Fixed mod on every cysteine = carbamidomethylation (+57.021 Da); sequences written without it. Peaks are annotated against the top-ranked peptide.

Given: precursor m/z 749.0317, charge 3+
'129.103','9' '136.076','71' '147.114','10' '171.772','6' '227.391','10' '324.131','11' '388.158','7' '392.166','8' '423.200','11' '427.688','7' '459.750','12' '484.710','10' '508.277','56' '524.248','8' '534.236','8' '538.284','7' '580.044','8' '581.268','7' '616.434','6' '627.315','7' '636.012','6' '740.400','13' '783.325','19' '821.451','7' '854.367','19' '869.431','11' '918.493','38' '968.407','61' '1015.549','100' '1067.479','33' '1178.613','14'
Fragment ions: 129.103 -> y1-H2O | 136.076 -> Y immonium | 147.114 -> y1 | 324.131 -> b3 | 392.166 -> b8++ | 423.200 -> b4 | 427.688 -> b9++ | 459.750 -> y8++ | 484.710 -> b10++ | 508.277 -> y9++ | 524.248 -> b5 | 534.236 -> b11++ | 581.268 -> b6 | 627.315 -> internal-PPMSTL | 783.325 -> b8 | 821.451 -> y7 | 854.367 -> b9 | 918.493 -> y8 | 968.407 -> b10 | 1015.549 -> y9 | 1067.479 -> b11 | 1178.613 -> y10
What it could be:
1. GHEVTGSDANVYPPMSTLLEK [99%]
Elemental formula: C97H153N25O34S | Theoretical neutral mass: 2244.0732 Da | Intensity explained: 88% | Cleavages seen: 12 of 20 | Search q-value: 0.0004 | Protein's organism: Escherichia coli | Precursor neutral mass: 2244.073 Da | Peptide ends: one end was not made by the enzyme | Order not fixed by the main ion series: G1-E3, S7-D8, M15-E20

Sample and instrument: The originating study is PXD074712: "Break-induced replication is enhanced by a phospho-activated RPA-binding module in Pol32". The study's record names Escherichia coli and Saccharomyces cerevisiae. Experimental condition: material: recombinant Trx-Pol32 RBM (aa 248-264) fusion protein expressed in E. coli; treatment: in vitro kinase reaction with TAP-tagged Cdc7. Enzyme: trypsin. Instrument used: Orbitrap Exploris 480. Fragmentation used: HCD.